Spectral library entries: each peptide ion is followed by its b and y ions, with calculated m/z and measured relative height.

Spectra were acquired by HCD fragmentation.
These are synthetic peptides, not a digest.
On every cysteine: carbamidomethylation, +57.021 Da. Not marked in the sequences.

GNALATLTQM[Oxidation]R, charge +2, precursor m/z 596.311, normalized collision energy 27
172.0717 28 b2
175.1190 4 y1
243.1088 79 b3
322.1544 5 y2
356.1928 19 b4
383.1998 3 y6(2+)
418.7184 3 y7(2+)
427.2299 10 b5
450.2129 12 y3
475.2604 4 y8(2+)
510.7790 2 y9(2+)
528.2776 5 b6
551.2606 47 y4
641.3617 2 b7
664.3447 31 y5
765.3923 82 y6
836.4294 100 y7
949.5135 23 y8
1020.5507 5 y9

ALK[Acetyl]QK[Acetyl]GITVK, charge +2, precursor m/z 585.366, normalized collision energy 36
147.1128 100 y1
185.1284 3 b2
246.1812 41 y2
327.2027 4 b5(2+)
347.2289 44 y3
355.2340 5 b3
355.7134 12 b6(2+)
460.3130 11 y4
462.7793 19 b8(2+)
483.2926 16 b4
517.3344 44 y5
653.3981 19 b5
687.4399 55 y6
710.4196 29 b6
815.4985 68 y7
823.5036 10 b7
924.5513 5 b8

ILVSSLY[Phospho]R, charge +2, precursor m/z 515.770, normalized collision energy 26
175.1190 2 y1
227.1754 68 b2
326.2438 7 b3
402.6862 8 y6(2+)
413.2758 2 b4
418.1486 4 y2
459.2282 2 y7(2+)
531.2327 5 y3
618.2647 17 y4
705.2968 70 y5
804.3652 100 y6
917.4492 13 y7

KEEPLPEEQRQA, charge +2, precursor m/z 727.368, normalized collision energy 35
218.1135 2 y2
258.1448 18 b2
374.2146 7 y3
387.1874 58 b3
429.2092 38 y7(2+)
485.7513 4 y8(2+)
502.2732 27 y4
534.2776 6 y9(2+)
597.3243 21 b5
598.7990 3 y10(2+)
618.8146 4 b10(2+)
631.3158 14 y5
682.8439 3 b11(2+)
760.3584 7 y6
823.4196 2 b7
857.4112 100 y7
952.4622 2 b8
970.4952 9 y8
1067.5480 90 y9
1196.5906 15 y10
1325.6332 4 y11

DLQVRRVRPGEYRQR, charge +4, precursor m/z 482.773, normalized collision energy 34
175.1190 10 y1
311.6746 100 y4(2+)
453.2330 7 y7(2+)
542.6376 3 b13(3+)
653.8705 17 b11(2+)

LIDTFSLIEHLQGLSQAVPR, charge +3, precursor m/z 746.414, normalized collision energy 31
175.1190 6 y1
227.1754 39 b2
272.1717 40 y2
342.2024 19 b3
371.2401 8 y3
442.2773 7 y4
443.2500 7 b4
570.3358 8 y5
603.3411 20 y11(2+)
657.3679 22 y6
667.8624 10 y12(2+)
677.3505 5 b6
724.4044 12 y13(2+)
770.4519 7 y7
780.9465 11 y14(2+)
824.4625 39 y15(2+)
827.4734 40 y8
897.9967 25 y16(2+)
898.4831 25 b16(2+)
948.5205 22 y17(2+)
955.5320 51 y9
1006.0340 100 y18(2+)
1032.5612 1 b9
1062.5760 8 y19(2+)
1068.6160 37 y10
1169.6201 2 b10
1205.6749 29 y11
1334.7175 31 y12
1447.8016 13 y13
1560.8856 4 y14
1647.9177 1 y15

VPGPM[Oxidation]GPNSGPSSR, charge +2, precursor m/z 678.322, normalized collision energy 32
175.1190 2 y1
197.1284 4 b2
254.1499 1 b3
446.2358 2 y4
498.2381 1 b5
503.2572 4 y5
551.7509 20 y11(2+)
580.2617 14 y12(2+)
590.2892 3 y6
628.7880 100 y13(2+)
801.3849 8 y8
858.4064 14 y9
1005.4418 2 y10
1102.4946 1 y11
1159.5160 8 y12

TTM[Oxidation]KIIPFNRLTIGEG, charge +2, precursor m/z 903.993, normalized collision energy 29
203.1026 2 b2
262.1034 1 y3
350.1380 4 b3
375.1874 1 y4
478.2330 11 b4
591.3171 25 b5
704.4011 20 b6
716.9027 4 b12(2+)
729.4274 4 y13(2+)
773.4447 5 b13(2+)
802.9451 4 y14(2+)
859.4632 2 y8
866.4767 4 b15(2+)
1006.5316 3 y9
1103.5844 100 y10
1216.6685 41 y11
1218.6664 6 b10
1329.7526 17 y12
1331.7504 2 b11
1457.8475 5 y13

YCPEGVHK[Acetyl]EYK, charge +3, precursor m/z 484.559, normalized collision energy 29
147.1128 6 y1
310.1761 12 y2
324.1013 16 b2
373.6952 4 y5(2+)
439.2187 2 y3
451.7402 6 y7(2+)
516.2615 6 y8(2+)
564.7878 100 y9(2+)
609.3243 7 y4
644.8032 11 y10(2+)
746.3832 11 y5
845.4516 2 y6
902.4730 16 y7
1031.5156 8 y8

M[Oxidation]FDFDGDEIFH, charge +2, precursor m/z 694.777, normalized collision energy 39
156.0768 100 y1
295.1111 20 b2
303.1452 56 y2
410.1380 16 b3
416.2292 6 y3
545.2719 3 y4
717.3203 5 y6
832.3472 4 y7
979.4156 2 y8
1094.4425 2 y9